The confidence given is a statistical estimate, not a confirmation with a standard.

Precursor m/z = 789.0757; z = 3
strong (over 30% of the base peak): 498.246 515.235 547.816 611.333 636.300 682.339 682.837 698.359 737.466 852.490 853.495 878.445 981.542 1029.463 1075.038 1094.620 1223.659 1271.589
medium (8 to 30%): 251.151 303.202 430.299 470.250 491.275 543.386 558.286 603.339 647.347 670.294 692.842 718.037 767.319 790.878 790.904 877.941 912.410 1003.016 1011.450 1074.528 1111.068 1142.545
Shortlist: {"C(pyrocam)KRSITDANIEIIHIQSDLR": "outside chance"}
Labelled peaks: 491.28 -> y(8)++ | 515.24 -> b(4) | 547.82 -> y(9)++ | 603.34 -> y(10)-H2O++ | 636.30 -> b(11)++ | 692.84 -> b(12)++ | 981.54 -> y(8) | 1011.45 -> b(9)-H2O | 1029.46 -> b(9) | 1094.62 -> y(9) | 1142.55 -> b(10) | 1223.66 -> y(10) | 1271.59 -> b(11)

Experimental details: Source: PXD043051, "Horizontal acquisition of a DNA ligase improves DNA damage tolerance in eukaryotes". The sample analysed here came from Adineta vaga. The sample: material: whole animal soluble protein extract. The protease here was trypsin. Recorded on timsTOF Pro.